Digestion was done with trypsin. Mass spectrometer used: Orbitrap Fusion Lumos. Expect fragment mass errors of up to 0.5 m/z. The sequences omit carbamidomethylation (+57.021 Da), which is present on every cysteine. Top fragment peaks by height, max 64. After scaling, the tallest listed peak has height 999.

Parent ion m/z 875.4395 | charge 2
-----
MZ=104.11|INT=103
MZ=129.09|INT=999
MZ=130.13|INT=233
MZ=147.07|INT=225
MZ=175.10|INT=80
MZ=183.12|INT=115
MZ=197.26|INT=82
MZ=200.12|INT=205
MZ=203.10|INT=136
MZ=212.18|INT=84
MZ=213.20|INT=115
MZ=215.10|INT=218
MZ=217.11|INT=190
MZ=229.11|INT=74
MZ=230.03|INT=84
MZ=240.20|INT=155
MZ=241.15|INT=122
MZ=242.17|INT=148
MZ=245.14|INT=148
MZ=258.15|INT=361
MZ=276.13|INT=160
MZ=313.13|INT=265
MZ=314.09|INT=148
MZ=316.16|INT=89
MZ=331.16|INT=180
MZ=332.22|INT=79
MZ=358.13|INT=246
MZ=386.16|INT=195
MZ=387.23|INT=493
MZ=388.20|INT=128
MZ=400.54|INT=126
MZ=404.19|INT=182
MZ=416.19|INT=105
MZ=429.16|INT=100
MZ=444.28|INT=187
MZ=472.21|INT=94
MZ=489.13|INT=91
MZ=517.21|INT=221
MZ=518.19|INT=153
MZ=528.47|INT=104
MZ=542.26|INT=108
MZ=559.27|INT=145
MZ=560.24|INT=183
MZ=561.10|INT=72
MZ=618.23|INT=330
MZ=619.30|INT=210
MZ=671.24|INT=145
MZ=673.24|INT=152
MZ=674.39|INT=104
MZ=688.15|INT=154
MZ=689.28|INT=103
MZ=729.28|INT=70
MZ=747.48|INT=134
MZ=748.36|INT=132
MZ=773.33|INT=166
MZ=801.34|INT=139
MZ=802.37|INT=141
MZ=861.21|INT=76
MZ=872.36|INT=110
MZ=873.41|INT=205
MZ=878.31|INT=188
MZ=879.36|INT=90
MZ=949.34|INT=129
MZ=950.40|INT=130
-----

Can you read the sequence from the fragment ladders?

The uncharged mass of the precursor at m/z 875.4395 (2+) is 1748.864 Da.

Series: y; read from: C-terminus; start: water plus a proton (19.018):
y1 147.07: +128.05 = K/Q
y2 276.13: +129.06 = E
y3 404.19: +128.06 = K/Q
y4 517.21: +113.02 = L/I
y5 618.23: +101.02 = T
y6 747.48: +129.25 = E
y7 878.31: +130.83 = M
y8 949.34: +71.03 = A
Difference between MH+ and the last y ion: 800.53 = an unresolved gap

Start at 1.007 (a proton) and follow the b series from the N-terminus:
b2 200.12: +199.11 = a gap, perhaps A + K/Q
b3 331.16: +131.04 = M
b4 444.28: +113.12 = L/I
b5 559.27: +114.99 = D
b6 688.15: +128.88 = E
b7 801.34: +113.19 = L/I
b8 872.36: +71.02 = A

These steps get as far as [199.11]MLDELAMETL(K/Q)E(K/Q), leaving the gaps open. Each L may be isoleucine.

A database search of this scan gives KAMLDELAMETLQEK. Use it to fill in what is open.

KA weighs 199.132, for the gap of 199.11.
Total: 1748.869 Da calculated, 1748.864 Da from the precursor.

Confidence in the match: secure, 99%
Assignments: [(147.07, "y1"), (276.13, "y2"), (404.19, "y3"), (517.21, "y4"), (618.23, "y5"), (747.48, "y6"), (878.31, "y7"), (949.34, "y8"), (200.12, "b2"), (331.16, "b3"), (444.28, "b4"), (559.27, "b5"), (688.15, "b6"), (801.34, "b7"), (872.36, "b8"), (129.09, "y1-H2O"), (258.15, "y2-H2O"), (386.16, "y3-H2O"), (387.23, "y3-NH3"), (729.28, "y6-H2O"), (183.12, "b2-NH3"), (313.13, "b3-H2O"), (542.26, "b5-NH3"), (671.24, "b6-NH3"), (416.19, "a4"), (104.11, "imm. M"), (388.20, "y3-NH3 isotope"), (879.36, "y7 isotope")]